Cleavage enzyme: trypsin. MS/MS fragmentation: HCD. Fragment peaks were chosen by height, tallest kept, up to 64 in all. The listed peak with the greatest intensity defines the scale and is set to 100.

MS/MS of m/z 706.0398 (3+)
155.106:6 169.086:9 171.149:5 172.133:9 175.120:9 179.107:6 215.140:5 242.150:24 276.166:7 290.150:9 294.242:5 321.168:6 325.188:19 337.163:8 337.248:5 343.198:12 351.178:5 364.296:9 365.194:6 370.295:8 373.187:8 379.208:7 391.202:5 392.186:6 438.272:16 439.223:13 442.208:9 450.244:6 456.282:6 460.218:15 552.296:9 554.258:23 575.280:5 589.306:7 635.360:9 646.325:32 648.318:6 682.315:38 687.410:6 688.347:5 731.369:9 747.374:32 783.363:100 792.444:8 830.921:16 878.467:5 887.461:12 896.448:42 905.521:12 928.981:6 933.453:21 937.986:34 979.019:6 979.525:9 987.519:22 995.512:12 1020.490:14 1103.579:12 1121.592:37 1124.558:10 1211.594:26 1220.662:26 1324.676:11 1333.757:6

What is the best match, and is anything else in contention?
(carb)-VVTLAQHISEVITQDYTR (very high, 99%)

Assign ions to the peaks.
175.120 y1, 215.140 int(TL), 242.150 b2, 276.166 y2, 325.188 b3-H2O, 337.163 int(AQH), 343.198 b3, 379.208 int(QHI), 392.186 y6^2, 438.272 b4-H2O, 450.244 int(LAQH), 456.282 b4, 552.296 b10-H2O^2, 554.258 y4, 682.315 y5, 731.369 y12^2, 783.363 y6, 792.444 b7, 830.921 y14^2, 887.461 y15^2, 896.448 y7, 905.521 b8, 928.981 y16-H2O^2, 937.986 y16^2, 987.519 y17^2, 995.512 y8, 1103.579 b10-H2O, 1121.592 b10, 1124.558 y9, 1211.594 y10, 1220.662 b11, 1324.676 y11, 1333.757 b12

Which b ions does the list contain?
b2, b3, b4, b7, b8, b10, b11 and b12.

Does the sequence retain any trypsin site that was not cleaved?
There are none.

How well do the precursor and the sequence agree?
The theoretical m/z is 706.0393, which gives an error of +0.7 ppm.

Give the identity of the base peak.
The ion observed at m/z 783.363 is y6. It represents the last 6 residues (TQDYTR), charge 1+.